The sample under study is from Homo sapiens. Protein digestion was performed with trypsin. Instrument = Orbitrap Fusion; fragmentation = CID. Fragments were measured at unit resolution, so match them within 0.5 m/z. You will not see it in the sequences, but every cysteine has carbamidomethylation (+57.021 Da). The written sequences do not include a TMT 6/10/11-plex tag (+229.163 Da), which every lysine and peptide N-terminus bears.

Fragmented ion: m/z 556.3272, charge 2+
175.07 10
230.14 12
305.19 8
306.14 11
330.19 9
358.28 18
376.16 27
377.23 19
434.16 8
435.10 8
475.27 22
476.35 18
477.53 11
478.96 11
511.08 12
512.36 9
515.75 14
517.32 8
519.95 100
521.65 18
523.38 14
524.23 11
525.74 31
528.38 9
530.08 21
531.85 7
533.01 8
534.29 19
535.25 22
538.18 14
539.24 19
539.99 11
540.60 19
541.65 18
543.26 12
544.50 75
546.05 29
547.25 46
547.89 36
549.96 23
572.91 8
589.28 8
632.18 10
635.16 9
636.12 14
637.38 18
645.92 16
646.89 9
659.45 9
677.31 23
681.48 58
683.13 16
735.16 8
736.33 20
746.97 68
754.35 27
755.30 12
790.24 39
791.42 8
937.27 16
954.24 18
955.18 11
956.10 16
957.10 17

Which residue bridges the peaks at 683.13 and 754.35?
A residue mass of 71.04, that of alanine (A), matches the observed gap of 71.22.

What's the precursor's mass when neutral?
1110.640 Da, from (m/z − 1.00728) × 2.

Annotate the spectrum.
175.07: y1 | 683.13: y5 | 754.35: y6 | 358.28: b1 | 530.08: b3 | 677.31: b4 | 790.24: b5 | 937.27: b6 | 736.33: y6-H2O | 330.19: a1 | 547.25: prec-H2O++ | 755.30: y6 iso1 | 791.42: b5 iso1

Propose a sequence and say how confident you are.
QATFLFR, 98%

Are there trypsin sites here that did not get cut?
Missed cleavages: none.